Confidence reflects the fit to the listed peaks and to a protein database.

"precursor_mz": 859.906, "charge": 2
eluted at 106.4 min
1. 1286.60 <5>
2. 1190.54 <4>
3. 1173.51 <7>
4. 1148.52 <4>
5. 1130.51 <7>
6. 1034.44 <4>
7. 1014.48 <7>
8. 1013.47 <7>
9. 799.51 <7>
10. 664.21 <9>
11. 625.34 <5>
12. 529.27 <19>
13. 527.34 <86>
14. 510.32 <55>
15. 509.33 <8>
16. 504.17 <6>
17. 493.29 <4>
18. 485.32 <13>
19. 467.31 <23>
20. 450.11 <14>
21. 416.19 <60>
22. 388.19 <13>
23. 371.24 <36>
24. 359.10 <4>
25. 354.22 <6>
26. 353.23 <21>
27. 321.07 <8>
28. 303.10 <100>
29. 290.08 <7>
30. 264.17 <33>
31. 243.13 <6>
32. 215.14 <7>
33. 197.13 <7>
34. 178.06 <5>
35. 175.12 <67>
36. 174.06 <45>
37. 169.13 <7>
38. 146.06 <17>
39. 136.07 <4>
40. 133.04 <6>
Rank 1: (ac)-MELLC(cam)C(cam)EVDPVRR
Confidence in the match: confident
Lower-ranked matches: none in contention
Modifications: acetylation on the N-terminus, carbamidomethylation on C5 and carbamidomethylation on C6
Elemental formula: C70H119N21O23S3
Intensity explained: 79%
Cleavages seen: 6 of 12
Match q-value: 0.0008
Protein's organism: Mus musculus
Order taken from the database: C5-D9, P10-R12
Explained peaks:
133.04 → C(cam) immonium
146.06 → a(1)
169.13 → int(PV-CO)
174.06 → b(1)
175.12 → y(1)
197.13 → int(PV)
215.14 → int(EL-CO)
243.13 → int(EL)
290.08 → int(C(cam)E)
303.10 → b(2)
321.07 → int(C(cam)C(cam))
353.23 → int(PVR)
388.19 → a(3)
416.19 → b(3)
450.11 → int(C(cam)C(cam)E)
504.17 → int(C(cam)EVD)
509.33 → y(4)-H2O
510.32 → y(4)-NH3
527.34 → y(4)
529.27 → b(4)
625.34 → y(5)-NH3
1013.47 → y(8)-NH3
1014.48 → y(8)-NH3 isotope
1173.51 → y(9)-NH3
1190.54 → y(9)
1286.60 → y(10)-NH3

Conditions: The sample analysed here came from Mus musculus. The sample: strain: C57BL/6; material: primary cortical neurons (embryonic, 7 days in vitro); medium: neurobasal medium with B27; extract: N-terminal peptide enrichment (TAILS); fraction: fraction 1. The digest was prepared with trypsin. Precursors were fragmented using HCD; instrument: LTQ Orbitrap.